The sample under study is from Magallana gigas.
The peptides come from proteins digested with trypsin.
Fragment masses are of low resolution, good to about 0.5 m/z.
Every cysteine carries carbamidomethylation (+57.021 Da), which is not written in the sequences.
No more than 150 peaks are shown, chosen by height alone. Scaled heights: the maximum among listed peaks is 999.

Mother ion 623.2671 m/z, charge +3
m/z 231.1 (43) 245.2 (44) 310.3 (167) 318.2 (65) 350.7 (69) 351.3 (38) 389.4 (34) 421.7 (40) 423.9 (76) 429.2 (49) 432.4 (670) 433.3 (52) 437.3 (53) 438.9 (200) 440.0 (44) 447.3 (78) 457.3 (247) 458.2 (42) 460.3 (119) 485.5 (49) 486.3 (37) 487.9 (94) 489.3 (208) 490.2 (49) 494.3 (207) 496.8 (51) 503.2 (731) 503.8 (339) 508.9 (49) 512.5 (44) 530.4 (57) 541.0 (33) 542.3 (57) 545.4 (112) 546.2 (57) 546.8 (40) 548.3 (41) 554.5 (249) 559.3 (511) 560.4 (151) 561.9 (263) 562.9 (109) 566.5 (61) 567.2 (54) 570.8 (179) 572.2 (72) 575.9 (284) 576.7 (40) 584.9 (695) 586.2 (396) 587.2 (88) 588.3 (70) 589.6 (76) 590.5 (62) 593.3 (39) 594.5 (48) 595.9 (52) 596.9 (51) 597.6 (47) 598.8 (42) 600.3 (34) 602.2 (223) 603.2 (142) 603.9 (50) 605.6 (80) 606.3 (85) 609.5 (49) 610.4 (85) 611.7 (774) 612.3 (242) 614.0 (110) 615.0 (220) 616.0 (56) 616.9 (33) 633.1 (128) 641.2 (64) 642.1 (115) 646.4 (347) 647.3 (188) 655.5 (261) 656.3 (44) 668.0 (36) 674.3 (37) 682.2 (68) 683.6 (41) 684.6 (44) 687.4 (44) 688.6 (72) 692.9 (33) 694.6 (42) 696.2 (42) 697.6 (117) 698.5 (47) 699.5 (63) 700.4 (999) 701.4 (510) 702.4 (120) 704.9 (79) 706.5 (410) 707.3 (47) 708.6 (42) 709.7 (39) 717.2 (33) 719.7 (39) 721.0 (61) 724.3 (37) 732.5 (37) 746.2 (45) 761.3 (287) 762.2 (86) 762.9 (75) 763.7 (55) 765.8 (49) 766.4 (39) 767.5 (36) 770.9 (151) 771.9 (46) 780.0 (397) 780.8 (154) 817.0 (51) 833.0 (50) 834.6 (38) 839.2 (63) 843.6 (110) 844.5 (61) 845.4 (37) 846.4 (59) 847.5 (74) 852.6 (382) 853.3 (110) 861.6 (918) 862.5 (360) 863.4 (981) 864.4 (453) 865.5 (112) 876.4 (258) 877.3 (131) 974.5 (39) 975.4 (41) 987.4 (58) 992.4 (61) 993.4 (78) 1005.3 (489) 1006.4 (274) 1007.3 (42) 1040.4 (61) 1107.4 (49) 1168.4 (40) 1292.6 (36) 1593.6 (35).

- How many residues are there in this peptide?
  15 residues in total.

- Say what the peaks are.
  y6²⁺ at 432.4 | b8²⁺ at 438.9 | y3 at 457.3 | y3+i at 458.2 | b4 at 460.3 | y7-H2O²⁺ at 487.9 | b9-H2O²⁺ at 494.3 | y7²⁺ at 496.8 | b9²⁺ at 503.2 | b5-NH3 at 542.3 | y8-H2O²⁺ at 545.4 | y8²⁺ at 554.5 | b5 at 559.3 | b5+i at 560.4 | b10-H2O²⁺ at 575.9 | b10²⁺ at 584.9 | y4 at 586.2 | y4+i at 587.2 | y9²⁺ at 611.7 | b11²⁺ at 642.1 | b6 at 646.4 | b6+i at 647.3 | y10²⁺ at 655.5 | y5 at 700.4 | y5+i at 701.4 | y11²⁺ at 704.9 | b12²⁺ at 706.5 | b7 at 761.3 | b7+i at 762.2 | b13-H2O²⁺ at 770.9 | b13²⁺ at 780.0 | y6-NH3 at 846.4 | b14²⁺ at 861.6 | y6 at 863.4 | y6+i at 864.4 | b8 at 876.4 | b8+i at 877.3 | b9-H2O at 987.4 | y7 at 992.4 | b9 at 1005.3 | b9+i at 1006.4 | y8 at 1107.4 | b10 at 1168.4

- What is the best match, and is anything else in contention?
  KTDDVSDDEYNEFYK - firm, 99%

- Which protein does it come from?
  Endoplasmin (CGI_10025730, K1QX26), residues 154 to 168 (other genes whose proteins hold it: 1).

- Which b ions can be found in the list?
  b4, b5, b6, b7, b8, b9, b10, b11, b12, b13 and b14.

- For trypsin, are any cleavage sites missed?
  Number missed: 1, directly after K1.

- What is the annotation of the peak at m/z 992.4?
  m/z 992.4 represents y7, namely the last 7 residues (EYNEFYK), charge 1+.